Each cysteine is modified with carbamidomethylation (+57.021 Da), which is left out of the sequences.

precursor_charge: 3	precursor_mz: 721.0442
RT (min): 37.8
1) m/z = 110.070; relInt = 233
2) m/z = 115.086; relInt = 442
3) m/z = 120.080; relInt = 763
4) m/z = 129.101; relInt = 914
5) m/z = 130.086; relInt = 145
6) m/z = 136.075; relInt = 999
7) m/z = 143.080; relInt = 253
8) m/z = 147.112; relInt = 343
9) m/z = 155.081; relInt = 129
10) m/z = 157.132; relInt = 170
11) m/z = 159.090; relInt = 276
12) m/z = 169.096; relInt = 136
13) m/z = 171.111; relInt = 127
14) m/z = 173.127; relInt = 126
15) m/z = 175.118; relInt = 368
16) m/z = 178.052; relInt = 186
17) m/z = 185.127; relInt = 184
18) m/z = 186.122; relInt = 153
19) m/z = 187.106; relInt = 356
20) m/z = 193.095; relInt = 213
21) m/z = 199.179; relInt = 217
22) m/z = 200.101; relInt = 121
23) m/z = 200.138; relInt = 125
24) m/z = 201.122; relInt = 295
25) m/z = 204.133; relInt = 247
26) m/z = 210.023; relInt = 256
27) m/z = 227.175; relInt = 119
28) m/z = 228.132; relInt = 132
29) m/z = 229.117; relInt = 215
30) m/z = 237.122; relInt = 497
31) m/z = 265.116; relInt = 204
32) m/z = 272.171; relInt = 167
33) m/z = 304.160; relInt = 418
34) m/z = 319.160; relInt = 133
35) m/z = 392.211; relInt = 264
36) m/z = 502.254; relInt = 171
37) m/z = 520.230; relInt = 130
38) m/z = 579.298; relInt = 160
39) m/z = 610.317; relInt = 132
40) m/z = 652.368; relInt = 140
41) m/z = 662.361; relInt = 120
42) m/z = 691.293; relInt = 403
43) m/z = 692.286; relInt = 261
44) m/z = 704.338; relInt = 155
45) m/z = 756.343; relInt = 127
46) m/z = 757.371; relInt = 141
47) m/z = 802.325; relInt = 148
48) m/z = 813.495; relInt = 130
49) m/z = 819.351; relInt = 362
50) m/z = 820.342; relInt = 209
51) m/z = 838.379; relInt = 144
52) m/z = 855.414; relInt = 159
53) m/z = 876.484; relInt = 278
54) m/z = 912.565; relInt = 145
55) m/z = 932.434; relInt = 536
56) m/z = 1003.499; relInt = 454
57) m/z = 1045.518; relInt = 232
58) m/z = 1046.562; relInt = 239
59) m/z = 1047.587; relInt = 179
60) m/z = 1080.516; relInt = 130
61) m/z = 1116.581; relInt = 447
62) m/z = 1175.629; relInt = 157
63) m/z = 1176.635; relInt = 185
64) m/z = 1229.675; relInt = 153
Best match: WLAAHPNVNIIIQGNTDER
Match probability: 0.99
Mods: none
Formula: C95H149N29O29
Bond coverage: 9 of 18
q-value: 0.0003
Measured neutral mass: 2160.111 Da
Order taken from the database: W1-H5, P6-N9, G14-N15, T16-D17
Interpreted peaks: y1 (175.118) | y2 (304.160) | y4 (520.230) | y6 (691.293) | y7 (819.351) | y8 (932.434) | y9 (1045.518) | b5 (579.298) | b9 (1003.499) | b9(2+) (502.254) | b10 (1116.581) | b11 (1229.675) | y7-NH3 (802.325) | a2 (272.171) | imm H (110.070) | imm W (159.090)
Another precursor seems to contribute: LGEDNINVVEGNEQFISASK [z=3] - y1 (147.112) | b2 (171.111) | y4 (392.211) | b7 (756.343) | b8 (855.414) | y10 (1080.516)

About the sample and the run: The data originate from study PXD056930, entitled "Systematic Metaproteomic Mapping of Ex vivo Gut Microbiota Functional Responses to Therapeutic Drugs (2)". Conditions of this sample: organism: human gut metagenome; material: feces (ex vivo cultured gut microbiota). Protease used: trypsin. The mass spectrometer used was Orbitrap Exploris 480, with HCD as the fragmentation method.